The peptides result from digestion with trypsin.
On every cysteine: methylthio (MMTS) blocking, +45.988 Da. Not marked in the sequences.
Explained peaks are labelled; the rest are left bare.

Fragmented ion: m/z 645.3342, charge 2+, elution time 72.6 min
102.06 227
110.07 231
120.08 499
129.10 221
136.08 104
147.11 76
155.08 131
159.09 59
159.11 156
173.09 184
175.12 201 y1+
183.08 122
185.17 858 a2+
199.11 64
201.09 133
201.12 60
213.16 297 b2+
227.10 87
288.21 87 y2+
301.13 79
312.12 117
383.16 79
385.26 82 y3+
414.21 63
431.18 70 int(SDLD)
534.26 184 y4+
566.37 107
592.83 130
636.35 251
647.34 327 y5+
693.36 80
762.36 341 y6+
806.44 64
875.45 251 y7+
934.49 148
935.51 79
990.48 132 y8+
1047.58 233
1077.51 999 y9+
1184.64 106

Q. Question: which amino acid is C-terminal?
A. Residue: arginine (R).

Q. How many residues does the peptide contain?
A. 11 amino acid residues.

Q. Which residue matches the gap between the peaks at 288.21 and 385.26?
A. Spacing 97.05 -> proline (P), residue mass 97.05.

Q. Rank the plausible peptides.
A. LVSDLDICPIR
Assignment confidence: high, 99%
Other possibilities: n/a

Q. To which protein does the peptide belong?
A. tRNA N6-adenosine threonylcarbamoyltransferase, mitochondrial (QRI7, P43122), residues 379 to 389.

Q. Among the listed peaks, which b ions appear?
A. b2.

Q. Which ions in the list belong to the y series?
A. y1, y2, y3, y4, y5, y6, y7, y8 and y9.

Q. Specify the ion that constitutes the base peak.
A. The signal at m/z 1077.51 corresponds to y9+, namely the last 9 residues (SDLDICPIR), charge 1+.